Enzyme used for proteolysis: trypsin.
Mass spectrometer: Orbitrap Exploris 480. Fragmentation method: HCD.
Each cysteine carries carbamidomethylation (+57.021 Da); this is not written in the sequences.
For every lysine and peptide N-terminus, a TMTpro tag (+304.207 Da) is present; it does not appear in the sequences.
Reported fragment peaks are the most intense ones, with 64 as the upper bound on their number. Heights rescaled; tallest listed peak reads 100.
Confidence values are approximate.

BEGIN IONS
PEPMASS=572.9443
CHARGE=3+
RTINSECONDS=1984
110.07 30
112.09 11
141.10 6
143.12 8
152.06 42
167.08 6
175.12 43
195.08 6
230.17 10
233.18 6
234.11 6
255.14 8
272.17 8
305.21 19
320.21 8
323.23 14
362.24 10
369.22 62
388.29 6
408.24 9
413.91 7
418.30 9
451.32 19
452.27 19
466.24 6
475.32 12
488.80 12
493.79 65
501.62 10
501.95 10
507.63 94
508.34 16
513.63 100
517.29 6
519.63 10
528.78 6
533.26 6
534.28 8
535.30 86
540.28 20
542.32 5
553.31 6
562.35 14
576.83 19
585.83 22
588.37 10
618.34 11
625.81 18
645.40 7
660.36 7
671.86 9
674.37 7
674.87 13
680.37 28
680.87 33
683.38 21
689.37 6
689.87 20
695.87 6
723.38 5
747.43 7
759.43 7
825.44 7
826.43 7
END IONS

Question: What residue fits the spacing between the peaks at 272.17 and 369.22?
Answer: Measured gap 97.05 versus residue mass 97.05: a match to proline (P).

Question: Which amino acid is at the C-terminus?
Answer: R (arginine).

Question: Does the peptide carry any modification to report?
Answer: Yes. Modification entry: phosphorylation on T7 and phosphorylation on S9.

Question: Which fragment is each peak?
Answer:
immonium R-17 112.09
y1 175.12
y2-17 255.14
y2 272.17
intact tag 305.21
b1 362.24
y3 369.22
b6(2+) 452.27
b2 475.32
b7-98(2+) 493.79
y5-98 535.30
precursor-98(3+) 540.28
b8-98(2+) 542.32
b3 562.35
b9-98(2+) 625.81
b5 747.43

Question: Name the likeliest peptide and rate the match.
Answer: GLSGQRT(ph)PS(ph)PPR [0.99]

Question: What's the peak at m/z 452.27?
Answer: m/z 452.27 is due to b6(2+), that is, the first 6 residues (GLSGQR), charge 2+.

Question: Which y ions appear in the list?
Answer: y1, y2 and y3.

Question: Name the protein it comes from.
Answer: Rootletin (CROCC, Q5TZA2), residues 486 to 497.

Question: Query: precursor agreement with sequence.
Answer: The calculated m/z comes out at 572.9433, for an error of +1.7 ppm.